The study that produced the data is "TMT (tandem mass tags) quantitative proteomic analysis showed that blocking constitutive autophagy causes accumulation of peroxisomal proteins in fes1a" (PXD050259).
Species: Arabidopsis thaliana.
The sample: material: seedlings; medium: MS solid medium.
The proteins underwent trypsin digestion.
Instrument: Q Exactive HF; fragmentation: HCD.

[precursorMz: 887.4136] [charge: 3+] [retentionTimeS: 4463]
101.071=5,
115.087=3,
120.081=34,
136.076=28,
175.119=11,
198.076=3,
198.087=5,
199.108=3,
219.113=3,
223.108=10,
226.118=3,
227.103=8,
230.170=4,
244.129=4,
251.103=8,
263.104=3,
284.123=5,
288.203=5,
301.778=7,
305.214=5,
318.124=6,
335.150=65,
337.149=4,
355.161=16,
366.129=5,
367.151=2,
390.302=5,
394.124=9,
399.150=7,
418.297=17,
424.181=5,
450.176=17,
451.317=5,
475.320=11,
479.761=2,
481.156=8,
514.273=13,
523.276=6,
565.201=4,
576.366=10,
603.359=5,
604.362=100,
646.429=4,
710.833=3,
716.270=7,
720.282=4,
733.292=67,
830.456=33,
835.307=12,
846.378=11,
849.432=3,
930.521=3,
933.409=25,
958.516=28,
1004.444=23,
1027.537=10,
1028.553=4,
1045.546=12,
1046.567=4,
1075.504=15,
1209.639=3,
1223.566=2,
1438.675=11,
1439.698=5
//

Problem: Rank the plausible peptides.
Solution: [TMTpro]-LGEPEQSYDDFAASLPADDC[Carbamidomethyl]R
Confidence: 90%

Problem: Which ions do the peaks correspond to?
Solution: 101.071 -> Imm-Q, 120.081 -> Imm-F, 136.076 -> Imm-Y, 175.119 -> y1, 199.108 -> int(EP-CO), 219.113 -> int(FA), 223.108 -> int(SY-CO), 227.103 -> int(EP), 251.103 -> int(SY), 263.104 -> int(DF), 284.123 -> int(GEP), 305.214 -> cleaved tag, 318.124 -> y2-NH3, 335.150 -> y2, 337.149 -> int(PEQ-H2O), 355.161 -> int(PEQ), 366.129 -> int(SYD), 367.151 -> y6 2+, 390.302 -> a1, 394.124 -> int(YDD), 399.150 -> int(PADD), 418.297 -> b1, 450.176 -> y3, 475.320 -> b2, 481.156 -> int(SYDD), 565.201 -> y4, 576.366 -> a3, 604.362 -> b3, 716.270 -> y6-NH3, 720.282 -> int(PEQSYD), 733.292 -> y6, 830.456 -> b5, 846.378 -> y7, 930.521 -> a6, 933.409 -> y8, 958.516 -> b6, 1004.444 -> y9, 1027.537 -> b7-H2O, 1045.546 -> b7, 1438.675 -> b10

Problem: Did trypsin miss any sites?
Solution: No site was missed.